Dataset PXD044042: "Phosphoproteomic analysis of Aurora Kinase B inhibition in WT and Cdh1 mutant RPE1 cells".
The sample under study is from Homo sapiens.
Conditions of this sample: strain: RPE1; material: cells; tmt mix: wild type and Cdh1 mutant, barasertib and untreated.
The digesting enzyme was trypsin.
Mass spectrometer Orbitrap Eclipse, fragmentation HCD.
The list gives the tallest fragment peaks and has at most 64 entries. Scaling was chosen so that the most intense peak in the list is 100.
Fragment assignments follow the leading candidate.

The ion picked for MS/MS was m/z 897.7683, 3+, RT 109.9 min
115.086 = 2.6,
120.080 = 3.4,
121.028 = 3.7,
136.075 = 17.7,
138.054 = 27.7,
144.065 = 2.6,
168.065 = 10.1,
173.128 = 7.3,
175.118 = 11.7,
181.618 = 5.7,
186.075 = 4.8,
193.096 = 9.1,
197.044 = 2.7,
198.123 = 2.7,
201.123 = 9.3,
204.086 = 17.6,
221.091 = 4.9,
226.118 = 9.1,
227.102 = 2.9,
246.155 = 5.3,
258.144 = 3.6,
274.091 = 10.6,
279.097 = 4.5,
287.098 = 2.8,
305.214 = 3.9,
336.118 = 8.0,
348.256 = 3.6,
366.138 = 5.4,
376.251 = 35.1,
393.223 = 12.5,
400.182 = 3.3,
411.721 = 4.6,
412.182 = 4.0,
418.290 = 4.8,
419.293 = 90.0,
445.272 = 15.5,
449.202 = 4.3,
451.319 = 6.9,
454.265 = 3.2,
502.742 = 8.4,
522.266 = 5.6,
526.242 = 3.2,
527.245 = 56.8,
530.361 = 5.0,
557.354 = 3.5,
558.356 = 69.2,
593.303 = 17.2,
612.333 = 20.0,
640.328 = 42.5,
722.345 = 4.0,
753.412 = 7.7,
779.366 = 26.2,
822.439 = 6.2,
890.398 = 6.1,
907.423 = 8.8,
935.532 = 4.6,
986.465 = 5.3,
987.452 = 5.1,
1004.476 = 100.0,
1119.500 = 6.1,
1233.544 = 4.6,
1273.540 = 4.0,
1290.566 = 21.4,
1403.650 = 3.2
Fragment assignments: 175.118 = y1 +R, 246.155 = y2 +A, 393.223 = y3 +F, 522.266 = y4 +E, 593.303 = y5 +A, 722.345 = y6 +E, 779.366 = y7 +G, 907.423 = y8 +Q, 1004.476 = y9 +P, 502.742 = y9 2+, 1119.500 = y10 +D, 1233.544 = y11 +N, 1290.566 = y12 +G, 1403.650 = y13 +I, 376.251 = b1 +(tmtpro)-A, 527.245 = b2 +C(triox), 640.328 = b3 +L, 753.412 = b4 +I, 890.398 = y8-NH3, 986.465 = y9-H2O, 987.452 = y9-NH3, 1273.540 = y12-NH3, 822.439 = b5-H2O, 348.256 = a1, 612.333 = a3, 173.128 = int IS-CO, 193.096 = int GY-CO, 198.123 = int PQ-CO, 201.123 = int IS, 221.091 = int GY, 226.118 = int PQ, 258.144 = int SLG, 279.097 = int YD, 287.098 = int GND, 336.118 = int GYD, 400.182 = int DIGN, 412.182 = int PQGE, 449.202 = int LGYD, 120.080 = immonium F, 136.075 = immonium Y, 305.214 = cleaved tag
Potential peptides:
  (tmtpro)-AC(triox)LISLGYDIGNDPQGEAEFAR 90%
PTMs: a TMTpro tag on the N-terminus and trioxidation on C2; Calculated mass: 2690.2819 Da; Error: +0.5 ppm; Share of listed intensity explained: 63%; Protein: Alpha-actinin-1 (ACTN1, P12814); Protein positions: 773-794; Precursor neutral mass: 2690.283 Da; Stretches of unproven order: S5-D9